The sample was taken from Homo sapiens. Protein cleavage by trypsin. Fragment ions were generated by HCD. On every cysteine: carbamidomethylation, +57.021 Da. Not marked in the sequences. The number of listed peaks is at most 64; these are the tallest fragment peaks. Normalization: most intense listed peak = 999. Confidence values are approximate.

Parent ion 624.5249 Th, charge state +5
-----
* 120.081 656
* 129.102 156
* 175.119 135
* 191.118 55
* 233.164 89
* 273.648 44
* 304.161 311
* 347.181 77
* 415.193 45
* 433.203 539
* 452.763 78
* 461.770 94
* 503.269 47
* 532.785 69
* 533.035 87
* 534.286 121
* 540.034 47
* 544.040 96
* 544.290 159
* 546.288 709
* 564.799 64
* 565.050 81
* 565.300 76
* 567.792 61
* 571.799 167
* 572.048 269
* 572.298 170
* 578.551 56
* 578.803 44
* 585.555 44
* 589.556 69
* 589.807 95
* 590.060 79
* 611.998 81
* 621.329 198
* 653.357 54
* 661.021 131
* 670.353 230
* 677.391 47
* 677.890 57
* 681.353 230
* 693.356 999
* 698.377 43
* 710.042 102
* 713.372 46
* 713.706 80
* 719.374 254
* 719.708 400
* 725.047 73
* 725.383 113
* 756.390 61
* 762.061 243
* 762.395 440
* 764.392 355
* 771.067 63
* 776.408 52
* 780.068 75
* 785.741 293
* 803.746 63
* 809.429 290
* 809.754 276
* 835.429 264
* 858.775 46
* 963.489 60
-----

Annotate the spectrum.
175.119,y1 +R
304.161,y2 +E
433.203,y3 +E
546.288,y4 +L
273.648,y4(2+)
693.356,y5 +F
347.181,y5(2+)
764.392,y6 +A
835.429,y7 +A
963.489,y8 +Q
534.286,b4
681.353,b5 +F
461.770,b7(2+) +KI
677.391,b11(2+)
621.329,b15(3+)
670.353,b16(3+) +F
719.374,b17(3+) +F
762.061,b18(3+) +Q
785.741,b19(3+) +A
415.193,y3-H2O
452.763,b7-H2O(2+)
653.357,a5
120.081,immonium F
677.890,b11(2+)+i
719.708,b17(3+)+i
762.395,b18(3+)+i

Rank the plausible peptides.
RMFVFKITTTKQQDHFFQAAFLEER [confident]

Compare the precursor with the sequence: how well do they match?
Calc. m/z 624.5244, error +0.7 ppm.

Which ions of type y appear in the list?
y1, y2, y3, y4, y5, y6, y7 and y8.